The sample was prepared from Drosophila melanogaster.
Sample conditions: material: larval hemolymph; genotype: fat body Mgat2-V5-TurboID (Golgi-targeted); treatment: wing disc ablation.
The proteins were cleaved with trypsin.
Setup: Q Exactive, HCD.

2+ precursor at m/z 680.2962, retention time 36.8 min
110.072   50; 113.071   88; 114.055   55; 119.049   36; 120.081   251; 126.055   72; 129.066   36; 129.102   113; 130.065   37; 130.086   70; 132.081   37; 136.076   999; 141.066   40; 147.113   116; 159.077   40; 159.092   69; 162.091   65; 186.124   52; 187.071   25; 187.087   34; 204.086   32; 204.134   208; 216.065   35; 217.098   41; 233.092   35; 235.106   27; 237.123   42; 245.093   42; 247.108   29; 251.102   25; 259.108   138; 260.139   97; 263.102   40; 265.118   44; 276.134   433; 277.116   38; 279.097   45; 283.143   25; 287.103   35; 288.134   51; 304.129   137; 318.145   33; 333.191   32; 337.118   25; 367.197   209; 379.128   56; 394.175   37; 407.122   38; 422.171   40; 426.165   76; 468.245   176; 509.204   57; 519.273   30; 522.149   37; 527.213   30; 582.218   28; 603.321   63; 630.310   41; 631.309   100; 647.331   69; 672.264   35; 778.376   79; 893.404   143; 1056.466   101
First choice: (+26)-NYYDFYTYGK
Chance of being right: 0.85
PTMs: an acetaldehyde adduct on the N-terminus
Calculated monoisotopic mass: 1358.5819 Da
Precursor mass error: -3.0 ppm
Explained intensity: 69%
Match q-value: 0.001
Source protein: Larval serum protein 1 gamma chain (Lsp1gamma, P11997)
Location: 374-383
Residues the ladder does not order: none
Fragment ions: 136.076 imm Y; 276.134 a2; 120.081 imm F; 367.197 y3; 204.134 y2; 468.245 y4; 893.404 y7; 304.129 b2; 147.113 y1; 129.102 y1-H2O; 1056.466 y8; 631.309 y5; 113.071 a1; 778.376 y6; 426.165 int. YDF; 130.086 y1-NH3; 186.124 y2-H2O; 279.097 int. YD; 265.118 int. YT; 237.123 int. YT-CO; 141.066 b1; 263.102 int. DF; 287.103 b2-NH3; 527.213 int. DFYT; 247.108 int. YT-H2O; 582.218 b4; 235.106 int. DF-CO; 251.102 int. YD-CO